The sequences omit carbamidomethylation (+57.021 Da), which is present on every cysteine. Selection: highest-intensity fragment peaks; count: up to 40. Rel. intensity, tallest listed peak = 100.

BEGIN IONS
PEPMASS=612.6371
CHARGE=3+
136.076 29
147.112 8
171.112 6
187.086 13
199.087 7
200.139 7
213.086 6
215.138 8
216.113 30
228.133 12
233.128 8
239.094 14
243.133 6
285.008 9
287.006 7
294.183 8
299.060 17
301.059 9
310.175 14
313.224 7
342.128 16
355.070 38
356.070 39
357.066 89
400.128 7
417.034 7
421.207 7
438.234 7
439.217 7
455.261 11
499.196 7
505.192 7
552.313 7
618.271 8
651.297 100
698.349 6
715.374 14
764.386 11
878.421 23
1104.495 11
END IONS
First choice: unassigned
Observed mass: 1834.889 Da

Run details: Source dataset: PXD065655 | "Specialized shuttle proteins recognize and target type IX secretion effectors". The biological material was derived from Flavobacterium johnsoniae. The sample: strain: CJ1827 (streptomycin-resistant derivative of ATCC 17061); material: cell lysate; medium: Casitone Yeast Extract (CYE); extract: anti-GFP co-immunoprecipitation after DSSO cross-linking. The protease used was trypsin. Instrument: Q Exactive Plus. Fragment m/z values are singly charged equivalents where a charge could be assigned, and as recorded otherwise.